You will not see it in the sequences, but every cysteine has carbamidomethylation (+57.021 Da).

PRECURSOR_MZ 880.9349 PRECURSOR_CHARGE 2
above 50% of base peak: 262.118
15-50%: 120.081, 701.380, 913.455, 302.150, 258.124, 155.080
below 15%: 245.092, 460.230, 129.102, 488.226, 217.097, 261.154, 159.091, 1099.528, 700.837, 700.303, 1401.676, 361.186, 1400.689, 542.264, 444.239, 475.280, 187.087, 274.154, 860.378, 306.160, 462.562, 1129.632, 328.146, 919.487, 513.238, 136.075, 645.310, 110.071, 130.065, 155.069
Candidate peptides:
  FNVPGFWPDPETLNK: high
Molecular formula: C84H117N19O23
Theoretical neutral mass: 1759.8570 Da
Mass error: -1.0 ppm
Intensity explained: 80%
Backbone bonds with an ion: 7 of 14
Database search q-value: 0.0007
Measured neutral mass: 1759.855 Da
Order taken from the database: F1-N2, P4-F6, P8-D9, P10-E11, T12-L13, N14-K15
Identified fragments:
120.081 Imm-F
129.102 y1-H2O+
155.080 internal PG
159.091 Imm-W
245.092 b2-NH3+
261.154 y2+
262.118 b2+
302.150 internal PGF
328.146 internal PET
361.186 b3+
475.280 y4+
488.226 internal PGFW
645.310 b6-NH3+
700.303 internal PGFWPD
700.837 y12++
701.380 y6+
913.455 y8+
1099.528 y9+
1400.689 y12+

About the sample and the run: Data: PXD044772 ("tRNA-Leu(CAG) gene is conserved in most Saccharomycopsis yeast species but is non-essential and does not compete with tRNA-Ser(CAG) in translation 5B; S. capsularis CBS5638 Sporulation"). Biological source: Saccharomycopsis capsularis. Experimental condition: strain: CBS5638; material: cells; treatment: sporulation; time: 24 days; medium: YM agar. Proteolytic enzyme: trypsin. Spectra from Q Exactive. Fragment peaks have been charge-reduced to 1+ wherever their charge could be determined.